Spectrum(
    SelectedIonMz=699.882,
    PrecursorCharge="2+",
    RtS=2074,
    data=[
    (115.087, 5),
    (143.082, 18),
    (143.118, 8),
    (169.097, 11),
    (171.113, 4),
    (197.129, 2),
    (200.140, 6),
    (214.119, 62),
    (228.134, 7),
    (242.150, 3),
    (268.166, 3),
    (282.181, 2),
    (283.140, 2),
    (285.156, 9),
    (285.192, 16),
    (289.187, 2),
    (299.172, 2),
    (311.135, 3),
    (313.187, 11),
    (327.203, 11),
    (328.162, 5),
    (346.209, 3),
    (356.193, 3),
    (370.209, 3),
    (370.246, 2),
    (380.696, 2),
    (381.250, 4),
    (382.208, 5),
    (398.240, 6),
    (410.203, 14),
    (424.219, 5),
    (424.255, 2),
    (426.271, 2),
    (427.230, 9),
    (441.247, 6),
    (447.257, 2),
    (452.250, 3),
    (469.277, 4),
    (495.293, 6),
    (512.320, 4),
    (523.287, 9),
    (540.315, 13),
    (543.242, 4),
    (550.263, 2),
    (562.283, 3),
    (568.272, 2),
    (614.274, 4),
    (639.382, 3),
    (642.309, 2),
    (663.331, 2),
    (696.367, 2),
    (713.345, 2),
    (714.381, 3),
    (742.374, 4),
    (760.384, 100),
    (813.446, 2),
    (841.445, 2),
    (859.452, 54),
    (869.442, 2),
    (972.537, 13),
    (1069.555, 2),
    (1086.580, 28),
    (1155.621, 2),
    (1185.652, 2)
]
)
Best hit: AAAVNIVPTS[+27.9949]TGAAK
Posterior probability: 85%
Modified residues: formylation on S10
Molecular formula: C60H103N17O21
Calculated mass: 1397.7514 Da
Source protein: Glyceraldehyde-3-phosphate dehydrogenase 2 (gap2, P80505)
Species: Synechocystis sp.
Order not fixed by the main ion series: A13-K15
Ion assignments: y_8 760.384 | b_3 214.119 | y_9 859.452 | y_11 1086.580 | b_2 143.082 | a_4 285.192 | b_5-NH3 410.203 | b_6 540.315 | y_10 972.537 | int(VNI) 327.203 | b_4 313.187 | b_6-NH3 523.287 | b_5 427.230 | int(AVN) 285.156 | int(AV-CO) 143.118 | int(NI) 228.134 | int(AVNI) 398.240 | y_2-H2O 200.140 | a_2 115.087 | int(AV) 171.113 | y_8-H2O 742.374 | a_6 512.320 | int(PTS[+27.9949]TGA) 543.242 | y_4 346.209 | int(AAVN) 356.193 | int(AAV) 242.150 | b_7 639.382 | y_6 562.283 | y_5 447.257 | y_12 1185.652 | int(NIVP) 424.255 | y_7 663.331 | int(VNIV) 426.271 | y_8²⁺ 380.696 | y_11-NH3 1069.555 | y_9-H2O 841.445 | y_3 289.187 | int(VP) 197.129

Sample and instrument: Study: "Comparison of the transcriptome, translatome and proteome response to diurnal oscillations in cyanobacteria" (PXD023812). Taxonomy: Synechocystis sp. PCC 6803 substr. GT-I. Recorded for this sample: strain: PCC 6803 substrain GT-I; material: cells; medium: BG-11; setting: turbidostat photobioreactor, artificial day-night light regime, 7% CO2. Digestion: trypsin. Acquired on Q Exactive HF with HCD.